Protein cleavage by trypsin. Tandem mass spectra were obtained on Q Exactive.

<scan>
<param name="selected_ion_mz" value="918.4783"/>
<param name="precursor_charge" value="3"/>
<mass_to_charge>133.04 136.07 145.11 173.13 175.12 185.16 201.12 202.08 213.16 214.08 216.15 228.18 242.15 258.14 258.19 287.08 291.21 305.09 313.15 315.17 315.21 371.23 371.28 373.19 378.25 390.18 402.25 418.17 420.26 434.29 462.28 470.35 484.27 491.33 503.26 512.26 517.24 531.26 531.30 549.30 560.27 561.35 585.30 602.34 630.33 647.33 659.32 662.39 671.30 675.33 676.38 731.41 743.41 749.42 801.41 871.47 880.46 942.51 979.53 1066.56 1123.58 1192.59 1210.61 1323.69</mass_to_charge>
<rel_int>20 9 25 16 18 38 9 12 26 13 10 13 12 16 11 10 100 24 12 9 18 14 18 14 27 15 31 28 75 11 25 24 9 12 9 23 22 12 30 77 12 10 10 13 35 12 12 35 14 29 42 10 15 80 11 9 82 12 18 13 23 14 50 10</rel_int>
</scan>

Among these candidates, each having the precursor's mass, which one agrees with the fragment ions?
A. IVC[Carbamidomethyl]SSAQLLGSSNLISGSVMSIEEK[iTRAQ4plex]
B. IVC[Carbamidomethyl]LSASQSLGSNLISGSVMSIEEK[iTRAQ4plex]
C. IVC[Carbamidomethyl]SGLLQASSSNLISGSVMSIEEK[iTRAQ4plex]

C: IVC[Carbamidomethyl]SGLLQASSSNLISGSVMSIEEK[iTRAQ4plex].

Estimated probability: 99%
Interpreted peaks: y1 (291.21); y6 (880.46); y5 (749.42); y3 (549.30); y2 (420.26); y10 (1210.61); a2 (185.16); b6 (630.33); y4 (662.39); y2-H2O (402.25); int(C[Carbamidomethyl]SGL) (418.17); b2 (213.16); tag ion (145.11); int(C[Carbamidomethyl]SG) (305.09); y9 (1123.58); b5 (517.24); immonium C(cam) (133.04); y7 (979.53); int(SGL) (258.14); int(IS-CO) (173.13); b7 (743.41); b3 (373.19); y10-H2O (1192.59); int(SGLL) (371.23); a6 (602.34); y8 (1066.56); b9 (942.51); int(SN) (202.08); int(LQ) (242.15); y5-H2O (731.41); y11 (1323.69); int(C[Carbamidomethyl]SG-H2O) (287.08); int(IS) (201.12); int(SNL) (315.17); b8 (871.47)